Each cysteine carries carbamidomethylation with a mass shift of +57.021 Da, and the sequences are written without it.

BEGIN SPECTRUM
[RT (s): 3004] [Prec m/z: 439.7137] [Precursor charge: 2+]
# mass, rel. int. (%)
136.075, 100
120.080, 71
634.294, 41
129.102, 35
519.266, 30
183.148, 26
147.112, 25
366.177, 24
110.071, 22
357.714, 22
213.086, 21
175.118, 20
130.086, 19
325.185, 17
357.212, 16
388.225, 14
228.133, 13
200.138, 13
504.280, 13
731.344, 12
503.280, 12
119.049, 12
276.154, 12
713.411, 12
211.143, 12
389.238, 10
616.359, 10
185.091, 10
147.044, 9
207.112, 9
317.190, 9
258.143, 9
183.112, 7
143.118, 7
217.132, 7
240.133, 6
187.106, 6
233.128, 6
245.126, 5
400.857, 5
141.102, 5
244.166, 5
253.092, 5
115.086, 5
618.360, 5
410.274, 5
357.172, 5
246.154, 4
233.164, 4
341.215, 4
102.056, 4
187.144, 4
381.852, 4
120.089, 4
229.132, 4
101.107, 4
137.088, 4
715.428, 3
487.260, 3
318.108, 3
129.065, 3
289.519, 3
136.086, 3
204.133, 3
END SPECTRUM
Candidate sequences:
1. FPDMAAAR (secure, 99%)
Elemental formula: C38H59N11O11S | Theoretical neutral mass: 877.4116 Da | Share of listed intensity explained: 30% | Bonds covered: 7 of 7 | Order not fixed by the main ion series: none
Matched peaks: [(120.080, "imm. F"), (175.118, "y1"), (217.132, "a2"), (245.126, "b2"), (246.154, "y2"), (317.190, "y3"), (318.108, "int(DMA)"), (357.172, "y7-H2O²⁺"), (366.177, "y7²⁺"), (388.225, "y4"), (519.266, "y5"), (634.294, "y6"), (731.344, "y7")]

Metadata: Digestion of the proteins employed trypsin. The peptide ions were fragmented by HCD; the mass spectrometer was Q Exactive.